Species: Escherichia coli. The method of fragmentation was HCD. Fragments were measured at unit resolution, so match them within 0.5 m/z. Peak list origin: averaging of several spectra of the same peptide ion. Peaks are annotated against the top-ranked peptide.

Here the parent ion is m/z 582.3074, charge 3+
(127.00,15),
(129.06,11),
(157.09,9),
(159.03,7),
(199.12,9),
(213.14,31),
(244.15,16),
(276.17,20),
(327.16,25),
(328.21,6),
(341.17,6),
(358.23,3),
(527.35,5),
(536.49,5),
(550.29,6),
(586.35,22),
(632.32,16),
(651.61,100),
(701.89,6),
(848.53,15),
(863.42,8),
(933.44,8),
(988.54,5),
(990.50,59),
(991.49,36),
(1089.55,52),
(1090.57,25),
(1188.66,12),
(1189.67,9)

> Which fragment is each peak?
276.17 = y2 | 632.32 = y5 | 933.44 = y8 | 990.50 = y9 | 1089.55 = y10 | 1188.66 = y11 | 651.61 = y12++ | 244.15 = b3 | 157.09 = y1-H2O | 536.49 = y10-H2O++ | 327.16 = b4-H2O | 991.49 = y9 13C | 1090.57 = y10 13C | 1189.67 = y11 13C

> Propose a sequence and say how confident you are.
GDATVLVVGADDKVETR [near certain, 99%]

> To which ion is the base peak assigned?
The peak at m/z 651.61 comes from y12++, that is, the last 12 residues (LVVGADDKVETR), charge 2+.

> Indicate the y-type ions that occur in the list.
y2, y5, y8, y9, y10, y11 and y12.